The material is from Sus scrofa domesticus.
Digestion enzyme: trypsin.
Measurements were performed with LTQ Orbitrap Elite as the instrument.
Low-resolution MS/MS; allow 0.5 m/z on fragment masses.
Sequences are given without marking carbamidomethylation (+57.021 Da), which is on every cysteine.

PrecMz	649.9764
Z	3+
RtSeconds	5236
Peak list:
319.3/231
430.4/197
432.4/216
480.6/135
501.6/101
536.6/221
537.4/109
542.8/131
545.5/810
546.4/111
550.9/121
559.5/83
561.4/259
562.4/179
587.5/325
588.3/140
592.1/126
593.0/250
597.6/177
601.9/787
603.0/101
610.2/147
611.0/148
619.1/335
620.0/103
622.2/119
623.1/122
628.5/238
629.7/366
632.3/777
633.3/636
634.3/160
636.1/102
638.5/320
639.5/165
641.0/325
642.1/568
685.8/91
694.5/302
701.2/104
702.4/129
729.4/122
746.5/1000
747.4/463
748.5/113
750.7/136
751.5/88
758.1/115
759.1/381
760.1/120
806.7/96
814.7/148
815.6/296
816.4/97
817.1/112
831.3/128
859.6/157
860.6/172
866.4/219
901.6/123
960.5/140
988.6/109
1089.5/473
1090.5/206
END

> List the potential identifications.
1) TERAEDEEEINAELTAK - 99%

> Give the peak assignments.
746.5  y7+
545.5  b9++
601.9  b10++
632.3  y6+
1089.5  b9+
747.4  y7+ 13C
759.1  b13++
694.5  b12++
815.6  b14++
561.4  y5+
319.3  y3+
432.4  y4+
1090.5  b9+ 13C
430.4  y8++
859.6  y8+ or y15++
960.5  b8+
702.4  b6+
901.6  b16++
729.4  y7-NH3+
988.6  y9+
559.5  y10++

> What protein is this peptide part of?
Myosin-2 (MYH2, Q9TV63), residues 927 to 943 (shared; other genes: 11).